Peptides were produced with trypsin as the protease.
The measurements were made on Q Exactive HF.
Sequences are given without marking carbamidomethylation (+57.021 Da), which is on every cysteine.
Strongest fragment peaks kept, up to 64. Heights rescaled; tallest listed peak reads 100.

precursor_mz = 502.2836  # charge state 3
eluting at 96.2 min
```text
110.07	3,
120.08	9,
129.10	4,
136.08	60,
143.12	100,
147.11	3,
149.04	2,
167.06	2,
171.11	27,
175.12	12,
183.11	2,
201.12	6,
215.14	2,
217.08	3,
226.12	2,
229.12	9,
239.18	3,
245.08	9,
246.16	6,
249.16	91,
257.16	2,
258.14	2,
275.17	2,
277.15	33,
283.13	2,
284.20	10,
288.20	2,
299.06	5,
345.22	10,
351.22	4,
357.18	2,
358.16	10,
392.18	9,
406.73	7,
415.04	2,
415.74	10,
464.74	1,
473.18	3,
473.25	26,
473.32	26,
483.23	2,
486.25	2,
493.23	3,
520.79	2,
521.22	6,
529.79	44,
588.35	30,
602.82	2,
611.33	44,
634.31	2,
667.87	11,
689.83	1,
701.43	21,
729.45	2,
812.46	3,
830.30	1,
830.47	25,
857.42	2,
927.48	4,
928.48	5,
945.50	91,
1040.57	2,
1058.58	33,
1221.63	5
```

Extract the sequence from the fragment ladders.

Converting the precursor at m/z 502.2836 (3+) to neutral mass gives 1503.829 Da.

y ions: C-terminus first, starting mass water plus a proton (19.018):
y1 175.12: +156.10 = R
y2 246.16: +71.04 = A
y3 345.22: +99.06 = V
y4 473.32: +128.10 = K
y5 588.35: +115.03 = D
y6 701.43: +113.08 = L/I
y7 830.47: +129.04 = E
y8 945.50: +115.03 = D
y9 1058.58: +113.08 = L/I
Mass difference, last y ion to MH+: 446.26 = an unresolved gap

Here is the b series, read from the N-terminus and starting from a proton (1.007):
b2 171.11: +170.10 = a gap that may be A + V, or G + L/I (this step gives no order)
b3 284.20: +113.09 = L/I

Joining the ladders at b 284.20 and y 1058.58: 163.06 = Y

Result: [170.10]LYLDELDKVAR, incomplete where a mass is shown. L is written for L/I.

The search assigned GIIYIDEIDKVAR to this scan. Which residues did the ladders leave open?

170.10 Da is GI, whose residues add up to 170.106.
Total: 1503.830 Da calculated, 1503.829 Da from the precursor.

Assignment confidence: firm, 99%
Fragment matches:
y1	175.12
y2	246.16
y3	345.22
y4	473.32
y5	588.35
y6	701.43
y6++	351.22
y7	830.47
y7++	415.74
y8	945.50
y8++	473.25
y9	1058.58
y9++	529.79
y10++	611.33
y11++	667.87
b2	171.11
b3	284.20
y7-H2O	812.46
y7-H2O++	406.73
y8-H2O	927.48
y8-NH3	928.48
y8-NH3++	464.74
y9-H2O	1040.57
y9-H2O++	520.79
a2	143.12
internal ID-CO	201.12
internal DE-CO	217.08
internal ID	229.12
internal DE	245.08
internal IY-CO	249.16
internal IY	277.15
internal IDE	358.16
internal YID	392.18
internal EIDK	486.25
internal YIDE	521.22
Imm-Y	136.08